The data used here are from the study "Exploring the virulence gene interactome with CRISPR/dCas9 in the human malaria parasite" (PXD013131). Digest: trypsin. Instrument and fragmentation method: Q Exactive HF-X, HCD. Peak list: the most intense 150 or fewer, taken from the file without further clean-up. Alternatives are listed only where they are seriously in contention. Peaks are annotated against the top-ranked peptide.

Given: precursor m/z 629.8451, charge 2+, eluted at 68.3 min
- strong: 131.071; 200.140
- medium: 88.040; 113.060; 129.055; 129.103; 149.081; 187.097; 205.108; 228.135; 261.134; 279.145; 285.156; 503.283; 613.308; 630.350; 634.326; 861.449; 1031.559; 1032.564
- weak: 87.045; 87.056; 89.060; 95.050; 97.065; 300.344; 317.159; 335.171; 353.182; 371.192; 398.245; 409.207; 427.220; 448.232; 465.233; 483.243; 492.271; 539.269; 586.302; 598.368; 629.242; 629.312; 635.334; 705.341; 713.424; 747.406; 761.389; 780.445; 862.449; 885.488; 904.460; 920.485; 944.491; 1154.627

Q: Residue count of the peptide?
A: Peptide length = 11 residues.

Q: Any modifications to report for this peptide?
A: No modifications to list.

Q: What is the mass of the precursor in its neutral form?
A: A neutral mass of 1257.676 Da follows from (m/z − 1.00728) × 2.

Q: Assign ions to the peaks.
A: 503.283 y4; 634.326 y5; 747.406 y6; 861.449 y7; 1031.559 y9; 228.135 b2; 285.156 b3; 398.245 b4; 129.103 y1-H2O; 87.056 a1; 200.140 a2; 635.334 y5 isotope; 862.449 y7 isotope; 1032.564 y9 isotope

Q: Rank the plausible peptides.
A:
- NLGINIMNLEK (confident)

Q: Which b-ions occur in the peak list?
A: b2, b3 and b4.

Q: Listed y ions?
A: y4, y5, y6, y7 and y9.

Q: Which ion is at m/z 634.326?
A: m/z 634.326 is y5: the last 5 residues (MNLEK), charge 1+.

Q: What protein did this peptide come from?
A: Ubiquitin carboxyl-terminal hydrolase (PF3D7_0413900, Q8I1U8), residues 278 to 288.